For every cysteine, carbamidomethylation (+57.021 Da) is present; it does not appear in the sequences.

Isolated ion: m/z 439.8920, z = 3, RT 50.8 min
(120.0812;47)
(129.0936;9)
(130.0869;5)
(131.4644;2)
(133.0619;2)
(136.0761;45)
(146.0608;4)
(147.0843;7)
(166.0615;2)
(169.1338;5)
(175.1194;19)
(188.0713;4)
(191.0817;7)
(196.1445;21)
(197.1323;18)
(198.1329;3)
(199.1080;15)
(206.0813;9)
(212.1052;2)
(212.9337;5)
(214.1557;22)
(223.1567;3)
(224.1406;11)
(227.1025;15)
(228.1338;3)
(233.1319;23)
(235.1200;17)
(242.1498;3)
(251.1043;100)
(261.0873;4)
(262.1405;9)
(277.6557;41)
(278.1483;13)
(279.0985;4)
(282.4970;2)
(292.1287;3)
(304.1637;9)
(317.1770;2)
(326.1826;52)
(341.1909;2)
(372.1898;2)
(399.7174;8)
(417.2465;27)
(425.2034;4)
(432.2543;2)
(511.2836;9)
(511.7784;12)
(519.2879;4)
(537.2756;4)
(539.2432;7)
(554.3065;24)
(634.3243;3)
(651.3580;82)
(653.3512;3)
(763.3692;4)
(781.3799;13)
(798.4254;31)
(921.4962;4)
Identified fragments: 251.10 = a2, 651.36 = y5, 326.18 = y5 2+, 120.08 = F immonium, 136.08 = Y immonium, 277.66 = y4 2+, 798.43 = y6, 417.25 = y3, 554.31 = y4, 214.16 = internal QI-CO, 175.12 = y1, 235.12 = internal PH, 511.78 = y8-NH3 2+, 511.28 = y8-H2O 2+, 304.16 = y2, 399.72 = y6 2+, 261.09 = b2-H2O, 279.10 = b2, 537.28 = y4-NH3, 242.15 = internal QI, 292.13 = internal YQ, 317.18 = y5-H2O 2+
Best match: DYQIFPHIER (99%)
Modified residues: none | Monoisotopic mass: 1316.6513 Da | Precursor error: +2.1 ppm | Explained intensity: 70% | Backbone bonds with an ion: 7 of 9 | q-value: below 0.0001 | Protein: Glucokinase (glk, P0CB37) | Protein's organism: Brucella abortus

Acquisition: Material from Brucella abortus was analysed. Experimental condition: strain: 104-M; material: cells. The peptides come from proteins digested with trypsin. Acquisition instrument: Q Exactive.